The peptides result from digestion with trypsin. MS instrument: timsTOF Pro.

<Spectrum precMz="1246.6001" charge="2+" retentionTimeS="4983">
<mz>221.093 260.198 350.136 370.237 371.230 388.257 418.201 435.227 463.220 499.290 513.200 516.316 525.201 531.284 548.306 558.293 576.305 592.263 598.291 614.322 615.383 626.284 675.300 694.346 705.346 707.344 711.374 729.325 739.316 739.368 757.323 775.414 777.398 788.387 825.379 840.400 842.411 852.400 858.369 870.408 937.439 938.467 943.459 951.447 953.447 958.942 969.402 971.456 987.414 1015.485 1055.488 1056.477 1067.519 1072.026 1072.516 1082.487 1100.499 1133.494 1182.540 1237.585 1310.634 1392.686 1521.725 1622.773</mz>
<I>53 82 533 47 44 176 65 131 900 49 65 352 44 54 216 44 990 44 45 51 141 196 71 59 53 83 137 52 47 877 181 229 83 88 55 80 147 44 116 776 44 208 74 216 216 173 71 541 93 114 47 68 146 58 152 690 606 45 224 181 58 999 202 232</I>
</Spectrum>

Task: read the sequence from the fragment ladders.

The precursor, m/z 1246.6001 with charge state 2+, has neutral mass 2491.186 Da.

y series, read from the C-terminus, starting from water plus a proton (19.018):
y2 260.198: +241.180 = a mass that would fit K + L/I
y3 388.257: +128.059 = Q
y4 516.316: +128.059 = Q
y5 615.383: +99.067 = V
y6 775.414: +160.031 = C(+57.02)
y8 1067.519: +292.105 = a mass that would fit E + Y
y9 1182.540: +115.021 = D
y11 1392.686: +210.146 = a mass that would fit L/I + P
y12 1521.725: +129.039 = E
y13 1622.773: +101.048 = T
Subtract the last y ion from the whole peptide (MH+): 869.42 = a gap (residues unknown)

Reading the b ions from the N-terminus, with a proton (1.007) as the start:
b2 221.093: +220.086 = a mass that would fit G + Y
b3 350.136: +129.043 = E
b4 463.220: +113.084 = L/I
b5 576.305: +113.085 = L/I
b6 739.368: +163.063 = Y
b7 870.408: +131.040 = M
b8 971.456: +101.048 = T
b9 1100.499: +129.043 = E
b11 1310.634: +210.135 = a mass that would fit L/I + P

That gives <gap 220.086>ELLYMTE<gap 210.135>D<gap 292.105>C[+57.0215]VQQ<gap 241.180>; these steps do not settle the rest. Read L as L or I.

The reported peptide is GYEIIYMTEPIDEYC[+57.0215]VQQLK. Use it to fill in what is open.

The gap of 220.086 is GY, calculated 220.085.
The gap of 210.135 is PI, calculated 210.137.
The gap of 292.105 is EY, calculated 292.106.
The gap of 241.180 is LK, calculated 241.179.
The whole peptide comes to 2491.165 Da, against 2491.186 measured.

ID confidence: 99%
Peak annotations:
ion	m/z
y2	260.198
y3	388.257
y4	516.316
y5	615.383
y6	775.414
y8	1067.519
y9	1182.540
y11	1392.686
y12	1521.725
y13	1622.773
y15(2+)	958.942
y16(2+)	1015.485
y17(2+)	1072.026
b2	221.093
b3	350.136
b4	463.220
b5	576.305
b6	739.368
b7	870.408
b8	971.456
b9	1100.499
b11	1310.634
y3-NH3	371.230
y4-NH3	499.290
b5-H2O	558.293
b7-H2O	852.400
b8-H2O	953.447
b9-H2O	1082.487
a4	435.227
a5	548.306
a6	711.374
a7	842.411
a8	943.459
precursor-H2O(2+)	1237.585
internal-YMTE	525.201